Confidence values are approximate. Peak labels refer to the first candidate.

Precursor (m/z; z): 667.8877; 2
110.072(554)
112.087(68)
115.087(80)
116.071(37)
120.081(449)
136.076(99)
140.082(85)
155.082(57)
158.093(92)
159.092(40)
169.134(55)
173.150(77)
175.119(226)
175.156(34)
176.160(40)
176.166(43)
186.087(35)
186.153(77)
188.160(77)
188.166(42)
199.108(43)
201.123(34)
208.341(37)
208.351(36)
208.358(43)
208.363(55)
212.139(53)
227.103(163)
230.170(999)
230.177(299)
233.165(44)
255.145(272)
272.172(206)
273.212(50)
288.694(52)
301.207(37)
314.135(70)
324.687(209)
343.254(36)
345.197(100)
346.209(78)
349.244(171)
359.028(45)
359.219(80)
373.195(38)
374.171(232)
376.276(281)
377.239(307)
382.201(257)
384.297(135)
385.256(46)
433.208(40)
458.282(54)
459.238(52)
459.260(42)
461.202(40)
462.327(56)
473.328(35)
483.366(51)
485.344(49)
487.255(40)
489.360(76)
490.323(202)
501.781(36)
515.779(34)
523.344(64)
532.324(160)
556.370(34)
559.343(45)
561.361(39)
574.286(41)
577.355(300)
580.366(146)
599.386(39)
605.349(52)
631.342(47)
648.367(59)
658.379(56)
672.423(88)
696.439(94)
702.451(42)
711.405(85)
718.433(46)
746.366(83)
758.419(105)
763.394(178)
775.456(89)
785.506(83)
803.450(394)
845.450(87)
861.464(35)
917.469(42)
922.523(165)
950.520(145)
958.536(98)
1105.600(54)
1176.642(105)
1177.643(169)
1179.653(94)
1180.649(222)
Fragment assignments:
- 112.087: R-NH3 immonium
- 120.081: F immonium
- 158.093: y1-NH3
- 175.119: y1
- 230.170: cleaved tag
- 255.145: y2-NH3
- 272.172: y2
- 314.135: int. SPE
- 349.244: a1
- 374.171: int. PEF
- 377.239: b1
- 385.256: y3
- 461.202: int. SPEF
- 462.327: a2
- 487.255: int. PEFI
- 490.323: b2
- 532.324: y4
- 559.343: b3-H2O
- 577.355: b3
- 758.419: y6
- 775.456: a5
- 803.450: b5
- 845.450: y7
- 922.523: a6
- 950.520: b6
- 958.536: y8
Proposed peptide: (tmt)-FLSPEFIPR - almost certain
PTMs: a TMT 6/10/11-plex tag on the N-terminus
Calculated mass: 1333.7597 Da
Precursor error: +0.8 ppm
Bonds covered: 7 of 8
Protein: Large ribosomal subunit protein bL19m (MRPL19, P49406)
Order taken from the database: P4-E5

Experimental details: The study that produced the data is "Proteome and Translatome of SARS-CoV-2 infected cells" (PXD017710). The sample analysed here came from Homo sapiens. Conditions of this sample: run type: fraction series; material: cells; fraction: 7. Enzymatic digestion was performed using trypsin. Fragment spectra were generated by HCD and measured on Q Exactive HF.